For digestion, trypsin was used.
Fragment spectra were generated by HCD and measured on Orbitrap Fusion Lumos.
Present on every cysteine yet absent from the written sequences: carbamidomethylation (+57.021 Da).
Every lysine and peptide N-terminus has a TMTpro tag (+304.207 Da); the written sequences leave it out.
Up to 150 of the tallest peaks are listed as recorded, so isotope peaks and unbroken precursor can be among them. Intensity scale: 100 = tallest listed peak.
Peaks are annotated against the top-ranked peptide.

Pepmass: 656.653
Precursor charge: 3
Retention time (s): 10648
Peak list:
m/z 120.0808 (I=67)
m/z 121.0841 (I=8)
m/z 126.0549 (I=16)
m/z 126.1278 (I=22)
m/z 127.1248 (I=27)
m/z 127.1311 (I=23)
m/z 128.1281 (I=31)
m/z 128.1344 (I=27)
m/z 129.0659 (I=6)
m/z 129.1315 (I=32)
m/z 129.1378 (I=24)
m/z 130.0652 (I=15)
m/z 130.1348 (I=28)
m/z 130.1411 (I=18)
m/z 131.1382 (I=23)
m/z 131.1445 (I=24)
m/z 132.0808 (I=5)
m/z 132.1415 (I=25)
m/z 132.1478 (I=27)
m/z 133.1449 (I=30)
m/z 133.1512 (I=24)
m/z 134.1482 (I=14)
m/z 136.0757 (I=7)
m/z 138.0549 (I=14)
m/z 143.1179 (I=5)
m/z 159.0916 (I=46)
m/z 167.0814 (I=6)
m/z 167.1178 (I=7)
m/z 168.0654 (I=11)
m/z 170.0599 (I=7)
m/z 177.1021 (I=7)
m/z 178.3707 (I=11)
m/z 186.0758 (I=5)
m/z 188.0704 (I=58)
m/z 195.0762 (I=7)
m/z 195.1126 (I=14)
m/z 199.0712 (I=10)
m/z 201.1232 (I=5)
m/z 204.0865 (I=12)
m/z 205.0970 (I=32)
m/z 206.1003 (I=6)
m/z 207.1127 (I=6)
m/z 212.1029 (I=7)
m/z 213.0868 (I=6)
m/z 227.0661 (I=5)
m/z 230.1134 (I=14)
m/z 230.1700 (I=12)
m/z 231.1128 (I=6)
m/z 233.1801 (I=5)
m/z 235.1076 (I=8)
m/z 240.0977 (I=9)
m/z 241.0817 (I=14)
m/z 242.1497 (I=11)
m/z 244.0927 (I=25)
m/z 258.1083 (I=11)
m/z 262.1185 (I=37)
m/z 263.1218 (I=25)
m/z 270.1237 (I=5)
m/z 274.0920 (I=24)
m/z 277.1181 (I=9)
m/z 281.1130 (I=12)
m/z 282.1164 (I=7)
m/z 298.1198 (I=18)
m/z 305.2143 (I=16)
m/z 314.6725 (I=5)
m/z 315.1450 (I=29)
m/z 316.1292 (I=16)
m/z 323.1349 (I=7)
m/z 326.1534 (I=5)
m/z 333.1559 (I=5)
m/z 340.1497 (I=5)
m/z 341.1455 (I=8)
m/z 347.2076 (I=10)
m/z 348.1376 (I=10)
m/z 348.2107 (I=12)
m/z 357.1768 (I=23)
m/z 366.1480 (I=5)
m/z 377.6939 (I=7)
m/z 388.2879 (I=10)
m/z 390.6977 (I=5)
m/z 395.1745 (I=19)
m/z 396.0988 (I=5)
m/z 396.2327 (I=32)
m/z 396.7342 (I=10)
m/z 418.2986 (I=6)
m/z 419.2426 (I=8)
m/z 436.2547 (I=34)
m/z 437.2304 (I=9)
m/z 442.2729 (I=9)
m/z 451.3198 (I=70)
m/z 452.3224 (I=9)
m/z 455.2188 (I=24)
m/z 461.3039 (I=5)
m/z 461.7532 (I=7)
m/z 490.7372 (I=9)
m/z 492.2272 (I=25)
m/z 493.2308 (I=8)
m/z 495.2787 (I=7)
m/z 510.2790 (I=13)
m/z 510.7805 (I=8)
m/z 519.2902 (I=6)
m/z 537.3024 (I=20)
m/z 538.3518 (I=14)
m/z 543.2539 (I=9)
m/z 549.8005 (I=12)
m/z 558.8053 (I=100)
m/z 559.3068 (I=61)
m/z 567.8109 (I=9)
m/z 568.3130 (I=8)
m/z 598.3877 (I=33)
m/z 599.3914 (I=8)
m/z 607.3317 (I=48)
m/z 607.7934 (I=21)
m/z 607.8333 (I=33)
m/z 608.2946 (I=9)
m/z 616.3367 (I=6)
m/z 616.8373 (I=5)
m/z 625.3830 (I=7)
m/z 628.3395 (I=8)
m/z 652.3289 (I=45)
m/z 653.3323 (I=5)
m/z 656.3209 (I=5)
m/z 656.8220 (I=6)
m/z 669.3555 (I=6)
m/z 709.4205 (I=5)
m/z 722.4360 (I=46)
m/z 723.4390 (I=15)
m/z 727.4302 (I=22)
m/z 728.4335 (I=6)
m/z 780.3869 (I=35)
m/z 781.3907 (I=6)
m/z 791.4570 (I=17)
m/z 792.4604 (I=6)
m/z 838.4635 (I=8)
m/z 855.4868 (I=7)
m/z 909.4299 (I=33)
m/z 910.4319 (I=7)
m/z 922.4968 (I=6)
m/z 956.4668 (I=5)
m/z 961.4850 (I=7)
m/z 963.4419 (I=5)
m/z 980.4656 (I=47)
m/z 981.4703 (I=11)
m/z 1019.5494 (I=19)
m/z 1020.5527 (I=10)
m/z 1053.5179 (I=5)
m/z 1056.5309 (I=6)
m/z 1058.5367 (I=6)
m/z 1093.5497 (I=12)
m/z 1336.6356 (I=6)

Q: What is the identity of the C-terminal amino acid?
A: W = tryptophan.

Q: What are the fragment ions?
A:
mz,ion
126.1278,tag reporter
127.1248,tag reporter
127.1311,tag reporter
128.1281,tag reporter
128.1344,tag reporter
129.1315,tag reporter
129.1378,tag reporter
130.1348,tag reporter
130.1411,tag reporter
131.1382,tag reporter
131.1445,tag reporter
132.1415,tag reporter
132.1478,tag reporter
133.1449,tag reporter
133.1512,tag reporter
134.1482,tag reporter
159.0916,Imm-W
205.0970,y1
206.1003,y1 M+1
305.2143,tag ion
315.1450,y2-H2O
316.1292,y2-NH3
333.1559,y2
357.1768,int IQD
436.2547,b1
519.2902,b2-H2O
537.3024,b2
543.2539,int QDLW
652.3289,b3
653.3323,b3 M+1
780.3869,b4
781.3907,b4 M+1
909.4299,b5
910.4319,b5 M+1
963.4419,b6-NH3
980.4656,b6
981.4703,b6 M+1
1093.5497,b7
1336.6356,b9

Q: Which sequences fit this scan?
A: MTDQEAIQDLWQW
Conf.: secure, 99%

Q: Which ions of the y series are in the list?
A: y1 and y2.

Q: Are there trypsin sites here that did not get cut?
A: No.

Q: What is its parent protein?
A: Nucleophosmin (Npm1, Q61937), residues 276 to 288.